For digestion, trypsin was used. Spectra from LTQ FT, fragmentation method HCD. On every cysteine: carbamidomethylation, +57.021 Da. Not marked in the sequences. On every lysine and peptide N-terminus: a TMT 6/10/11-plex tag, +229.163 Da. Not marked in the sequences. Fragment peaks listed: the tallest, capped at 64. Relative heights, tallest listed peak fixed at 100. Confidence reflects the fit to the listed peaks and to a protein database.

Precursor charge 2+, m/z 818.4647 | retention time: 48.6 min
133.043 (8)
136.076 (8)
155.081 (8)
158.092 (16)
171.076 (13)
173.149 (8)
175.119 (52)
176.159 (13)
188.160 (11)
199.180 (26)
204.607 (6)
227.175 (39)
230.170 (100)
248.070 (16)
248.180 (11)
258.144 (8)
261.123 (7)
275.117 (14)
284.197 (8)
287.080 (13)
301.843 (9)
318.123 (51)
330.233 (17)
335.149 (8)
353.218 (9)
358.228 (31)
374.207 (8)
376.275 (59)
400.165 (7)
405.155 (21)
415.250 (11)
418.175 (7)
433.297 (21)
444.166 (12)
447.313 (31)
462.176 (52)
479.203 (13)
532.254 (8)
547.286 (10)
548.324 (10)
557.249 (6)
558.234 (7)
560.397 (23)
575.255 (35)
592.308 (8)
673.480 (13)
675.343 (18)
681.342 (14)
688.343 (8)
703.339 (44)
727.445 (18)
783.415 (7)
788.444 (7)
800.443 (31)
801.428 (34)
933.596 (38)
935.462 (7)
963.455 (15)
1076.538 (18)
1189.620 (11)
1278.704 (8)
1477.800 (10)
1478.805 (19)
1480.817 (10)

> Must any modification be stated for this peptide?
Nope.

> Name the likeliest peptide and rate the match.
QGCQPYLLAK 90%

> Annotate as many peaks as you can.
133.043 is C(cam) immonium | 136.076 is Y immonium | 230.170 is intact tag | 330.233 is a1 | 358.228 is b1 | 374.207 is int(PYL) | 376.275 is y1 | 415.250 is b2 | 447.313 is y2 | 547.286 is a3 | 560.397 is y3 | 673.480 is y4 | 675.343 is a4 | 703.339 is b4 | 933.596 is y6 | 935.462 is a6 | 963.455 is b6 | 1076.538 is b7 | 1189.620 is b8 | 1278.704 is y9

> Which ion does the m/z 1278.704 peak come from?
m/z 1278.704 is due to y9, that is, the last 9 residues (GCQPYLLAK), charge 1+.

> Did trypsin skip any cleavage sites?
No, none.

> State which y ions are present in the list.
y1, y2, y3, y4, y6 and y9.